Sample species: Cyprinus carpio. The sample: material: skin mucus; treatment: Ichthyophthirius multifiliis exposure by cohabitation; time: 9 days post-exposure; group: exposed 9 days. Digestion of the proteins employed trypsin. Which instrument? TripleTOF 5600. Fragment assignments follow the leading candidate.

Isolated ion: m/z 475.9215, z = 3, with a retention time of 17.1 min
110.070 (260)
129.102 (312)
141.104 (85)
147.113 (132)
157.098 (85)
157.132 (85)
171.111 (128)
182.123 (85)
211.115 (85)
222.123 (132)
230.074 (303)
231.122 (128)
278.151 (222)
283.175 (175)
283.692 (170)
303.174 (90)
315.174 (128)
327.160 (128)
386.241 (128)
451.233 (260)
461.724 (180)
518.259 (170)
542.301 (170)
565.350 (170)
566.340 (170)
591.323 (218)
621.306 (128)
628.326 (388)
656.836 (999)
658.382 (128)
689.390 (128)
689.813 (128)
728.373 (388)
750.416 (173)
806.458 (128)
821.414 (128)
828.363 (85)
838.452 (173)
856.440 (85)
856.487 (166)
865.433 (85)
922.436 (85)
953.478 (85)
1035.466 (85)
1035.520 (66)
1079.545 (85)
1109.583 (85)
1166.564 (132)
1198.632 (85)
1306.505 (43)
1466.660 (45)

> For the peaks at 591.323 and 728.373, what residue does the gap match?
The difference is 137.050, which corresponds to histidine (H), residue mass 137.059.

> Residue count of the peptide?
Peptide length = 13 residues.

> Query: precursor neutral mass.
Multiplying (m/z − 1.00728) by 3 gives a neutral mass of 1424.743 Da.

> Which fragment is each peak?
y1 at 147.113, y2 at 278.151, y5 at 591.323, y6 at 728.373, y7 at 856.487, y9++ at 542.301, y10 at 1198.632, y11++ at 628.326, y12++ at 656.836, b2 at 171.111, b10 at 1035.520, b10++ at 518.259, y1-H2O at 129.102, y7-H2O at 838.452, Imm-H at 110.070

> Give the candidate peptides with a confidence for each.
IGGDVQKHAELMK
Match probability: 99%

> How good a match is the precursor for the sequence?
The calculated m/z equals 475.9221; accordingly, the error equals -1.3 ppm.